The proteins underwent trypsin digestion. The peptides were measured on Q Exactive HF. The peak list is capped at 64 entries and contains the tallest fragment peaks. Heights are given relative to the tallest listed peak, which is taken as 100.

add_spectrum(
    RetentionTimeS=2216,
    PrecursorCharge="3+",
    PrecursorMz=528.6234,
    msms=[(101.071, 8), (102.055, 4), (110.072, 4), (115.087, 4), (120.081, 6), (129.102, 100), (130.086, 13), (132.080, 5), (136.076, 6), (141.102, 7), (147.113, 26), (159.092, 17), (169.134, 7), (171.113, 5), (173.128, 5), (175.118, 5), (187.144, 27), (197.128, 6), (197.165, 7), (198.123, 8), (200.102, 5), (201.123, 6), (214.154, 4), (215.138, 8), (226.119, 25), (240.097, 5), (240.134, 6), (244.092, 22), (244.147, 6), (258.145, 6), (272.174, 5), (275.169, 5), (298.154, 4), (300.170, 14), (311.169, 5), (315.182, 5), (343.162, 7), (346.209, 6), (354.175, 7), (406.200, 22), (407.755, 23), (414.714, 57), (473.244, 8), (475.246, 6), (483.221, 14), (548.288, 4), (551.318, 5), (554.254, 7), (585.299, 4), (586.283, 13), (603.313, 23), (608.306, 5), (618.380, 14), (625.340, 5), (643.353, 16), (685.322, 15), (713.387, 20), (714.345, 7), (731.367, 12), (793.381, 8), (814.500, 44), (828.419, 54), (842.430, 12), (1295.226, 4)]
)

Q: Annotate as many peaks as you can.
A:
- 147.113: y(1) +K
- 275.169: y(2) +Q
- 346.209: y(3) +A
- 475.246: y(4) +E
- 603.313: y(5) +Q
- 731.367: y(6) +Q
- 828.419: y(7) +P
- 414.714: y(7)++
- 315.182: b(2) +WK
- 643.353: b(5) +QLS
- 129.102: y(1)-H2O
- 130.086: y(1)-NH3
- 258.145: y(2)-NH3
- 585.299: y(5)-H2O
- 586.283: y(5)-NH3
- 714.345: y(6)-NH3
- 406.200: y(7)-NH3++
- 298.154: b(2)-NH3
- 625.340: b(5)-H2O
- 354.175: internal PQQ
- 483.221: internal PQQE
- 554.254: internal PQQEA
- 101.071: imm Q
- 102.055: imm E
- 159.092: imm W

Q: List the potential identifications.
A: WKQLSLPQQEAQK (almost certain, 99%)

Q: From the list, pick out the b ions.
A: b2 and b5.

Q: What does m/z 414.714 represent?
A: Assignment for m/z 414.714: y(7)++, i.e. the last 7 residues (PQQEAQK), charge 2+.

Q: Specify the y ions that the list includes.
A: y1, y2, y3, y4, y5, y6 and y7.